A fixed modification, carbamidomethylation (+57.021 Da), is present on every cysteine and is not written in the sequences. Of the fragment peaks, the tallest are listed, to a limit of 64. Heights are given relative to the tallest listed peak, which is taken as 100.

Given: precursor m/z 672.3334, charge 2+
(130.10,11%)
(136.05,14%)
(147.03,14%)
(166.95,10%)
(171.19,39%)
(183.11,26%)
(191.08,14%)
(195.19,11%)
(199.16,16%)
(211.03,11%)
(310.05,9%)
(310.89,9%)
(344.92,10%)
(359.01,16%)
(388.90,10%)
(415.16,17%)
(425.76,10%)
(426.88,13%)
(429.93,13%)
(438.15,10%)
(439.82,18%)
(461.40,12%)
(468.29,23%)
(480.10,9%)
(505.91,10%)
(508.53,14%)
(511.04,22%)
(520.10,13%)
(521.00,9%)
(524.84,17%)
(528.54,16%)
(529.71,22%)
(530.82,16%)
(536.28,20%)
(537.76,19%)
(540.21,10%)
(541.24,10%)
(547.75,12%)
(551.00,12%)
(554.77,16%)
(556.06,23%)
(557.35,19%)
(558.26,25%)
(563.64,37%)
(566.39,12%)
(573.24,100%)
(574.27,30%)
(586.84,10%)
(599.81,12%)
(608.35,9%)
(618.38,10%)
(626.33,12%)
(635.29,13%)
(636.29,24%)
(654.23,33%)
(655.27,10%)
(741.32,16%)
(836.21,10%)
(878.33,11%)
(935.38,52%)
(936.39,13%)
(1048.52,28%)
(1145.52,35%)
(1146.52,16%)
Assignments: y10^2 573.24, y8 935.38, a2 171.19, y10 1145.52, y9 1048.52, y8^2 468.29, y7^2 439.82, y9^2 524.84, y6 741.32, b2 199.16, y10 iso1 1146.52, immonium Y 136.05, y1 147.03, y8 iso1 936.39, y5 626.33, y1-NH3 130.10, y7 878.33, y2 310.05
Peptide call: VVPLGHDDSNYK 99%
Mass error: +0.4 ppm
Bond coverage: 8 of 11
Species: Solanum lycopersicum
Measured neutral mass: 1342.652 Da

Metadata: The sample derives from Solanum lycopersicum. Experimental condition: strain: Micro-Tom; material: fruit plastoglobules. Enzyme used for proteolysis: trypsin. Recorded on Orbitrap Exploris 480. Fragments were measured at unit resolution, so match them within 0.5 m/z.